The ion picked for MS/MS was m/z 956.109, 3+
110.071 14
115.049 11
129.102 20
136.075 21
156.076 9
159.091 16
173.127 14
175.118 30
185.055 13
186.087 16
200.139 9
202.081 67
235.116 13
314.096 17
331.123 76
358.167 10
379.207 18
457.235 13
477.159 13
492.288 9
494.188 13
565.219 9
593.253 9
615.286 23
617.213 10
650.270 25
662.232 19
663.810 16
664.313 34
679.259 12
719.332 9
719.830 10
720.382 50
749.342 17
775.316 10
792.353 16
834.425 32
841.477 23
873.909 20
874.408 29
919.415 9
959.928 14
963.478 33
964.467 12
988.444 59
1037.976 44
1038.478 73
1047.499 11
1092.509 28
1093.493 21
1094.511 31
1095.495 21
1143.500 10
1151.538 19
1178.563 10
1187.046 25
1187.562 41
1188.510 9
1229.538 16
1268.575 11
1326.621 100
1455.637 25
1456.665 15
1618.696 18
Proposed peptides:
1. SNEYANLVGGDKYEPHEENPMLGFR	99%
Mods: none
Monoisotopic mass: 2865.3028 Da
Matched intensity: 75%
Assignments: 175.118 = y1+ +R; 379.207 = y3+ +GF; 492.288 = y4+ +L; 720.382 = y6+ +PM; 834.425 = y7+ +N; 963.478 = y8+ +E; 1092.509 = y9+ +E; 615.286 = y10++ +H; 1326.621 = y11+ +P; 663.810 = y11++; 1455.637 = y12+ +E; 1618.696 = y13+ +Y; 873.909 = y14++ +K; 959.928 = y16++ +GD; 988.444 = y17++ +G; 1037.976 = y18++ +V; 1094.511 = y19++ +L; 1151.538 = y20++ +N; 1187.046 = y21++ +A; 1268.575 = y22++ +Y; 202.081 = b2+ +SN; 331.123 = b3+ +E; 494.188 = b4+ +Y; 565.219 = b5+ +A; 679.259 = b6+ +N; 792.353 = b7+ +L; 719.332 = y12-H2O++; 719.830 = y12-NH3++; 1178.563 = y21-NH3++; 185.055 = b2-NH3+; 314.096 = b3-NH3+; 477.159 = b4-NH3+; 662.232 = b6-NH3+; 775.316 = b7-NH3+; 115.049 = internal GG; 186.087 = internal AN; 235.116 = internal PH; 358.167 = internal GGDK; 110.071 = H immonium; 136.075 = Y immonium; 874.408 = y14++ isotope; 1038.478 = y18++ isotope

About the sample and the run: Protein digestion was performed with trypsin. The measurements were made on Q Exactive HF-X.